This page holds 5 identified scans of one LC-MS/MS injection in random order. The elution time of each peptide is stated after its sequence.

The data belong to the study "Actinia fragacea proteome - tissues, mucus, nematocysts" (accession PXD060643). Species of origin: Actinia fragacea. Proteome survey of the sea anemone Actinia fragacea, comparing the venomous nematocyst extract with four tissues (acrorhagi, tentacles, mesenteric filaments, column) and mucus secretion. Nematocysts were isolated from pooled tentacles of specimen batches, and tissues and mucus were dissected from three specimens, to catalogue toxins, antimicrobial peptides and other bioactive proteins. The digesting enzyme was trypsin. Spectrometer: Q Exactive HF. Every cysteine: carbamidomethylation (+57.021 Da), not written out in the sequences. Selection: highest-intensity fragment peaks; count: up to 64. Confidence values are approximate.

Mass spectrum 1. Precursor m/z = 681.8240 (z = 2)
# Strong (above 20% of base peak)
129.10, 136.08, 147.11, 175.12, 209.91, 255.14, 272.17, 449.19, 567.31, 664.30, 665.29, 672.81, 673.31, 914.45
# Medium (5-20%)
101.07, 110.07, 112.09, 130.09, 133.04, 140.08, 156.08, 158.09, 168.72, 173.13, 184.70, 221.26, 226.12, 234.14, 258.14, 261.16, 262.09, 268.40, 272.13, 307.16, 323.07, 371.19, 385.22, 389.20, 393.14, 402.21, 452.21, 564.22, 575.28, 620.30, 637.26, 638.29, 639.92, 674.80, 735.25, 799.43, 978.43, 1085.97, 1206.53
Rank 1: RVETALEDCNR
Estimated probability: 99%
Annotation: {"112.09": "imm R-NH3", "133.04": "imm C(cam)", "158.09": "y1-NH3", "175.12": "y1", "272.13": "y2-NH3", "385.22": "b3", "449.19": "y3", "564.22": "y4", "672.81": "precursor-H2O 2+", "673.31": "precursor-NH3 2+", "799.43": "b7", "914.45": "b8", "978.43": "y8", "1206.53": "y10"}
RT: 14.8 min

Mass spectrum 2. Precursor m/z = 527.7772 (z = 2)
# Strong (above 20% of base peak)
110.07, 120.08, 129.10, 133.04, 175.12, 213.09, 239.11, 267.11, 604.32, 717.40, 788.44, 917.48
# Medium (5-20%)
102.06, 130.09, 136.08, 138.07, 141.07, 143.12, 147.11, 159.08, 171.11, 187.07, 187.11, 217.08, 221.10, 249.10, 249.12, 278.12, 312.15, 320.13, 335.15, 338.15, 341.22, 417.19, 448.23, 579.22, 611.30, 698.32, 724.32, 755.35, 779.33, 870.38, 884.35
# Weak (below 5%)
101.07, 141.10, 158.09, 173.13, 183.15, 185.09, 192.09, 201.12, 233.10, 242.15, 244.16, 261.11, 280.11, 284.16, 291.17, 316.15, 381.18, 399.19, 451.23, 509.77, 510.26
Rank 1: HEALGLCVR
Estimated probability: 99%
Annotation: {"102.06": "imm E", "110.07": "imm H", "133.04": "imm C(cam)", "143.12": "int(LG-CO)", "158.09": "y1-NH3", "171.11": "int(LG)", "175.12": "y1", "239.11": "a2", "242.15": "int(ALG)", "249.10": "b2-H2O", "267.11": "b2", "320.13": "b3-H2O", "338.15": "b3", "417.19": "y3-NH3", "451.23": "b4", "604.32": "y5", "717.40": "y6", "788.44": "y7", "917.48": "y8"}
RT: 23.3 min

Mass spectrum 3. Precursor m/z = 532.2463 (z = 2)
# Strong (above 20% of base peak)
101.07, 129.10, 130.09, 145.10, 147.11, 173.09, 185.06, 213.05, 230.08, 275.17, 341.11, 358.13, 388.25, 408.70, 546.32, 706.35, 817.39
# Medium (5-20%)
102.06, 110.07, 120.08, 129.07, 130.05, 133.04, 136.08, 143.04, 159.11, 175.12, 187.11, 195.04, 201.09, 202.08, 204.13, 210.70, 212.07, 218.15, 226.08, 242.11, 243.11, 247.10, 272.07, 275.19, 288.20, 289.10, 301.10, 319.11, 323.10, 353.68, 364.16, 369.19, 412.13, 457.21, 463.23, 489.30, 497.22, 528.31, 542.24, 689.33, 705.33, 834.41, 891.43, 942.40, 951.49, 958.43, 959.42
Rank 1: DNQCGTLGAK
Estimated probability: 99%
Annotation: {"101.07": "imm Q", "129.07": "int(GA)", "129.10": "y1-H2O", "130.09": "y1-NH3", "133.04": "imm C(cam)", "147.11": "y1", "202.08": "a2", "212.07": "b2-H2O", "213.05": "b2-NH3", "218.15": "y2", "230.08": "b2", "243.11": "int(NQ)", "275.17": "y3", "289.10": "int(QC)", "301.10": "int(CGT-H2O)", "319.11": "int(CGT)", "341.11": "b3-NH3", "353.68": "y7 2+", "358.13": "b3", "388.25": "y4", "408.70": "y8-H2O 2+", "489.30": "y5", "528.31": "y6-H2O", "546.32": "y6", "689.33": "y7-NH3", "706.35": "y7", "817.39": "y8-NH3", "834.41": "y8"}
RT: 11.9 min

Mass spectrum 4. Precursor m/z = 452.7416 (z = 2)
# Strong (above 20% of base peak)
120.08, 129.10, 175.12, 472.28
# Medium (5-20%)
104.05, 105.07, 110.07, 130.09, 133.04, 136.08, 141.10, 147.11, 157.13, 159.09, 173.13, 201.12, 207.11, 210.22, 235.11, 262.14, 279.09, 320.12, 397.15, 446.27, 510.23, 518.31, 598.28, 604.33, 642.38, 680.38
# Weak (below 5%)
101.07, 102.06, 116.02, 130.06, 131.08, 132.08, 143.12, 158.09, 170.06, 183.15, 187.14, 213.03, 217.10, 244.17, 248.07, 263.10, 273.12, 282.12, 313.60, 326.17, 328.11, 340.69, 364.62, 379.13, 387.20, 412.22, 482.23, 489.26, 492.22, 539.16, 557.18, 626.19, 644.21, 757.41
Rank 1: FDGIPLDK
Estimated probability: 99%
Annotation: {"120.08": "imm F", "129.10": "y1-H2O", "130.09": "y1-NH3", "147.11": "y1", "235.11": "a2", "262.14": "y2", "263.10": "b2", "320.12": "b3", "326.17": "int(PLD)", "472.28": "y4", "642.38": "y6", "757.41": "y7"}
RT: 41.1 min

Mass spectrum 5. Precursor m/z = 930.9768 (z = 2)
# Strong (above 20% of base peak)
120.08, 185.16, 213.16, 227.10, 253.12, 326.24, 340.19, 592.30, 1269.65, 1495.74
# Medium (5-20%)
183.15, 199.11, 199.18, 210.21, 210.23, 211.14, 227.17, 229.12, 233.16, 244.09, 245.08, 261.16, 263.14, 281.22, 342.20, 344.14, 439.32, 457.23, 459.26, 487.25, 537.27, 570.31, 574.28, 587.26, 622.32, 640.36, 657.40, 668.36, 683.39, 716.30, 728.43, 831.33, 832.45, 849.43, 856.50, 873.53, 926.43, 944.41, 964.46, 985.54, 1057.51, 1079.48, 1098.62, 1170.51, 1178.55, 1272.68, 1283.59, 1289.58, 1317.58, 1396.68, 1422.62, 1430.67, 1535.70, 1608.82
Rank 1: VIIIDEVDDKEPELFS
Estimated probability: 99%
Annotation: {"120.08": "imm F", "185.16": "a2", "199.11": "int(EP-CO)", "199.18": "int(II-CO)", "213.16": "b2", "227.10": "int(EP)", "227.17": "int(II)", "229.12": "int(ID)", "233.16": "int(LF-CO)", "245.08": "int(DE)", "253.12": "y2", "261.16": "int(LF)", "326.24": "b3", "340.19": "int(PEL)", "342.20": "int(IID)", "344.14": "int(DEV)", "439.32": "b4", "457.23": "int(IDEV)", "487.25": "int(PELF)", "574.28": "y5-H2O", "592.30": "y5", "683.39": "b6", "849.43": "y7", "964.46": "y8", "1079.48": "y9", "1178.55": "y10", "1269.65": "b11", "1289.58": "y11-H2O", "1422.62": "y12", "1495.74": "b13", "1535.70": "y13", "1608.82": "b14"}
RT: 70.9 min